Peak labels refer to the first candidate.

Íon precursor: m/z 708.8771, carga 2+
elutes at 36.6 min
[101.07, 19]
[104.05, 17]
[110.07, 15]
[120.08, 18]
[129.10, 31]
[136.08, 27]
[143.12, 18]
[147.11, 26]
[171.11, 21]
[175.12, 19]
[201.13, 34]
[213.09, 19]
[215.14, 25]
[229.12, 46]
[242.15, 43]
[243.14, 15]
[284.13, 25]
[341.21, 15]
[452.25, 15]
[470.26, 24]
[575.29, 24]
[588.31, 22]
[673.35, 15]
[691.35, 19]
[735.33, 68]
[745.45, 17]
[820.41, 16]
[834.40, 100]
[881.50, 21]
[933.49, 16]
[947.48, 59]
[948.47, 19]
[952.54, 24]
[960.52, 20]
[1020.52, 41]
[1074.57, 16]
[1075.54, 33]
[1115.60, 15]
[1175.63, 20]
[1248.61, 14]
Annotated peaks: 1020.52 -> y10; 129.10 -> y1-H2O; 147.11 -> y1; 284.13 -> b3; 691.35 -> y7; 820.41 -> y8; 933.49 -> y9; 673.35 -> y13^2+; 1115.60 -> y11-H2O; 1248.61 -> y12
Assignment: APDLSLEASEGSIK
P(correct): 0.99
Calculated monoisotopic mass: 1415.7144 Da; Explained intensity: 21%; Source protein: Neuroblast differentiation-associated protein AHNAK (AHNAK, Q09666); Organism: Homo sapiens; Observed mass: 1415.740 Da; Order taken from the database: A8-I13

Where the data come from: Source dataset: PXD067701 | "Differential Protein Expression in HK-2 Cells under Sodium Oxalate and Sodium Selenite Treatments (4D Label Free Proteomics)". The sample comes from Homo sapiens. Sample conditions: strain: HK-2; material: cells. Enzymatic digestion was performed using trypsin. For these measurements the instrument was Q Exactive and fragmentation was done by HCD.